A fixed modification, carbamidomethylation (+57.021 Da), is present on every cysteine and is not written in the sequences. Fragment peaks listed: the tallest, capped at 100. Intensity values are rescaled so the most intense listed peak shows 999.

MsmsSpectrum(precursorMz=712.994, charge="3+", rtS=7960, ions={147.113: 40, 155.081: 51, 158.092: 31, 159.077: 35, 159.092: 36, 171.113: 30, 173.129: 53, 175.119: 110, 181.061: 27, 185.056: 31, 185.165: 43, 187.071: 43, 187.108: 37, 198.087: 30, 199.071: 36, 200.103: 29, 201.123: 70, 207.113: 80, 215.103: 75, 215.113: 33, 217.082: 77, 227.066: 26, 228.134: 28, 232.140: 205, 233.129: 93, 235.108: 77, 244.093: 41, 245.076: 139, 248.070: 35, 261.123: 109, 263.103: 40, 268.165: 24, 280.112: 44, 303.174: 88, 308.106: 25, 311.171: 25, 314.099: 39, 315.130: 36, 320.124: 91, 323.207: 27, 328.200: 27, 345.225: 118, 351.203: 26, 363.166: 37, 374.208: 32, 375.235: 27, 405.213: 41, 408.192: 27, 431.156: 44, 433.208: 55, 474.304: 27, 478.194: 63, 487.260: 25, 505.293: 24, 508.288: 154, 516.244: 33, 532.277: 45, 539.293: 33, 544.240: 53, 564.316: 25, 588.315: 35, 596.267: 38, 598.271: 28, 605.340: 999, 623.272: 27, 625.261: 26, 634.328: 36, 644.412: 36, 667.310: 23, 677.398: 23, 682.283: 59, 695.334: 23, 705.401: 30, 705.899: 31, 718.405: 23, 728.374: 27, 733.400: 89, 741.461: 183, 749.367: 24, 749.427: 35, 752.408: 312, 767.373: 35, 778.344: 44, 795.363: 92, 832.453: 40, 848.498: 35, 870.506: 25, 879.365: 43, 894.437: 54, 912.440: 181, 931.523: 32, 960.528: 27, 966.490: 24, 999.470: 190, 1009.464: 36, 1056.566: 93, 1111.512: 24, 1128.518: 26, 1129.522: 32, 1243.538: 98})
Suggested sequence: YAQDFGLVDESCFPYIGR
Match probability: 99%
PTMs: only the fixed ones | Bond coverage: 16 of 17 | Protein match: Dipeptidyl peptidase 1 (A0A8C4NQH2) | Taxon: Dicentrarchus labrax | Order not fixed by the main ion series: Y1-A2
Fragment ions:
  175.119 y1
  232.140 y2
  345.225 y3
  508.288 y4
  605.340 y5
  303.174 y5++
  752.408 y6
  912.440 y7
  999.470 y8
  1128.518 y9
  1243.538 y10
  235.108 b2
  363.166 b3
  478.194 b4
  625.261 b5
  682.283 b6
  795.363 b7
  894.437 b8
  1009.464 b9
  158.092 y1-NH3
  215.113 y2-NH3
  328.200 y3-NH3
  588.315 y5-NH3
  778.344 b7-NH3
  207.113 a2
  767.373 a7
  171.113 int. GL
  187.108 int. VD-CO
  199.071 int. ES-H2O
  200.103 int. AQ
  215.103 int. VD
  217.082 int. ES
  227.066 int. DE-H2O
  233.129 int. PY-CO
  244.093 int. QD
  245.076 int. DE
  248.070 int. SC
  261.123 int. PY
  263.103 int. DF
  280.112 int. CF-CO
  308.106 int. CF
  315.130 int. AQD
  320.124 int. DFG
  374.208 int. PYI
  408.192 int. FPY
  433.208 int. DFGL
  1129.522 y9 13C

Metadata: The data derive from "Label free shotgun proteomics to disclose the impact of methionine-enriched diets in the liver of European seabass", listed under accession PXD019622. Sample organism: Dicentrarchus labrax. Conditions of this sample: material: liver; time: 85 days of feeding. Digestion: trypsin. Spectra from Q Exactive.